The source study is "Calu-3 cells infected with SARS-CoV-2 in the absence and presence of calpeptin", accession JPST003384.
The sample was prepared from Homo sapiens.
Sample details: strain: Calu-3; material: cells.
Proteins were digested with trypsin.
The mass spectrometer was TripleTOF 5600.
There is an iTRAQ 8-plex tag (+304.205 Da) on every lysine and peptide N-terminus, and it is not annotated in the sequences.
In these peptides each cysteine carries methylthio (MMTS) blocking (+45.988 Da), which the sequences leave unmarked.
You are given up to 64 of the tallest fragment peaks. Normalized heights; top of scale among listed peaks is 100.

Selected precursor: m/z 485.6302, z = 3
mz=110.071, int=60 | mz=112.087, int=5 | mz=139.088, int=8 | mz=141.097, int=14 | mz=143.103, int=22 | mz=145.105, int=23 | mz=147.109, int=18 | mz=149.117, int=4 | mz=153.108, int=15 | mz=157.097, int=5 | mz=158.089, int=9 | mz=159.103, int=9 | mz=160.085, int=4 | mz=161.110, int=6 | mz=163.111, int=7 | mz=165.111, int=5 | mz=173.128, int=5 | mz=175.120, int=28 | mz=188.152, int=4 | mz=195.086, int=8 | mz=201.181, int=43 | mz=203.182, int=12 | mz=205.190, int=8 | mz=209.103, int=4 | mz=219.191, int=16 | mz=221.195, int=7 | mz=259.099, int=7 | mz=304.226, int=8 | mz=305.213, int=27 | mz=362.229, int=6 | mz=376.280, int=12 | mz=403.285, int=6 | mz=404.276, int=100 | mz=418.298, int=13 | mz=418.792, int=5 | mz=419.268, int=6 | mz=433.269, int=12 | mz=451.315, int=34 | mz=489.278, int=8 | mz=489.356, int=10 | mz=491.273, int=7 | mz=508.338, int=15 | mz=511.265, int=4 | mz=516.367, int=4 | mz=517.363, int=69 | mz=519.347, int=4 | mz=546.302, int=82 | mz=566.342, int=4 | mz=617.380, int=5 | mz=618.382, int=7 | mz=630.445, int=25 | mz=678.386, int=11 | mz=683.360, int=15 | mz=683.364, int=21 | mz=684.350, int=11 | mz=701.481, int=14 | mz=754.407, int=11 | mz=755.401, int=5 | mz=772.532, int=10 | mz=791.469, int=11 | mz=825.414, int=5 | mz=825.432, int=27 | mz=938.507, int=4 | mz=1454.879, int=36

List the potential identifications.
VLIAAHGNSLR
Estimated probability: 99%

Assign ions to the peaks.
b1: 404.276
y5: 546.302
b2: 517.363
imm H: 110.071
parent: 1454.879
y1: 175.120
y8: 825.432
tag ion: 305.213
b3: 630.445
y6: 683.360
b4: 701.481
a1: 376.280
y7: 754.407
b5: 772.532
internal-HG: 195.086
y4: 489.278
imm R-NH3: 112.087
y9: 938.507
internal-AH: 209.103

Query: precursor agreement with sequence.
The error is +1.1 ppm, given a calculated m/z of 485.6297.

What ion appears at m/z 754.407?
The identity of the m/z 754.407 peak is y7: the last 7 residues (AHGNSLR), charge 1+.